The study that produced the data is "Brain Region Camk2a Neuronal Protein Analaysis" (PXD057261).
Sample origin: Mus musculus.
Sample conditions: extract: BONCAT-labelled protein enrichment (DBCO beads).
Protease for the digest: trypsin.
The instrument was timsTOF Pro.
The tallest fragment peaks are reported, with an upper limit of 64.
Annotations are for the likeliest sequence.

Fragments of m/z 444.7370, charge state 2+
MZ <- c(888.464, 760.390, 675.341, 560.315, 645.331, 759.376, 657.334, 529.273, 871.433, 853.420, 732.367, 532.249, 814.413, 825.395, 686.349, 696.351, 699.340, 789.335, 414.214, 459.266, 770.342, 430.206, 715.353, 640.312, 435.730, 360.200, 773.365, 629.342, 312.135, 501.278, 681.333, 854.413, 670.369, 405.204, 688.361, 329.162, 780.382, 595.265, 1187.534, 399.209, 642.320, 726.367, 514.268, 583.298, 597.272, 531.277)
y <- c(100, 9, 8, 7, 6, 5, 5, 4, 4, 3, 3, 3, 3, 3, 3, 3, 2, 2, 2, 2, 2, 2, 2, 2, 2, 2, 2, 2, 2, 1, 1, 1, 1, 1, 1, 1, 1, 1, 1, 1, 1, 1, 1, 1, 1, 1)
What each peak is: 360.200 y3, 459.266 y4, 560.315 y5, 675.341 y6, 329.162 b3, 430.206 b4, 529.273 b5, 657.334 b6, 814.413 y7-NH3, 312.135 b3-NH3, 640.312 b6-NH3, 696.351 b7-H2O, 501.278 a5, 629.342 a6, 435.730 precursor-H2O++, 888.464 precursor
Candidate peptides:
1) GRDTVQGR	firm
Modified residues: none; Molecular formula: C34H61N15O13; Theoretical neutral mass: 887.4573 Da; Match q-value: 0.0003; Order not shown by the fragments: G1-R2, G7-R8